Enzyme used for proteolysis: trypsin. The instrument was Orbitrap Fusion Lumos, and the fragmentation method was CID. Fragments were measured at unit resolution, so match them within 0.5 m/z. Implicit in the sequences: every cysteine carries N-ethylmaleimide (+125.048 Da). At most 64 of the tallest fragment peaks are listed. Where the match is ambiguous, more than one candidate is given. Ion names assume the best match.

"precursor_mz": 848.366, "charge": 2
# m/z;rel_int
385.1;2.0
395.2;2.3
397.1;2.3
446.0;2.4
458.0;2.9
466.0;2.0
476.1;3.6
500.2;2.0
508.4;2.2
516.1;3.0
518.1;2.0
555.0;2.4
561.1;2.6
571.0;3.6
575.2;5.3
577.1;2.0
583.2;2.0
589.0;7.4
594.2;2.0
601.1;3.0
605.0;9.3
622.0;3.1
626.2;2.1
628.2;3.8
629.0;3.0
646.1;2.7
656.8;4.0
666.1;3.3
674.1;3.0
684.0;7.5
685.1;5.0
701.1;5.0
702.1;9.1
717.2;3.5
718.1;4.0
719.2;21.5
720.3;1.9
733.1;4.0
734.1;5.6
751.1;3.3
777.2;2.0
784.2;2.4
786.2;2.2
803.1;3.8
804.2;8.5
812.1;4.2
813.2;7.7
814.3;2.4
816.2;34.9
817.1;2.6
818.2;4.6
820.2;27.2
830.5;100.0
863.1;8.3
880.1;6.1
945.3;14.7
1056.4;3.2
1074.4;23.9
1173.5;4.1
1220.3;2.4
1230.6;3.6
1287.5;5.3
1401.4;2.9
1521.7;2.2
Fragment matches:
476.1	y4
605.0	y5 +E
719.2	y6 +N
816.2	y7 +P
945.3	y8 +E
1074.4	y9 +E
1173.5	y10 +V
1230.6	y11 +G
1287.5	y12 +G
1220.3	b11
1521.7	b14 +GED
702.1	y6-NH3
1056.4	y9-H2O
594.2	a6
720.3	y6 isotope
817.1	y7 isotope
Candidates:
1. FFNGGVEEPNEGEDR (99%)
Modified residues: none
Elemental formula: C72H102N20O28
Theoretical neutral mass: 1694.7172 Da
Intensity explained: 33%
Cleavages seen: 10 of 14
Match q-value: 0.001
Neutral mass: 1694.717 Da
Specificity: one end was not made by the enzyme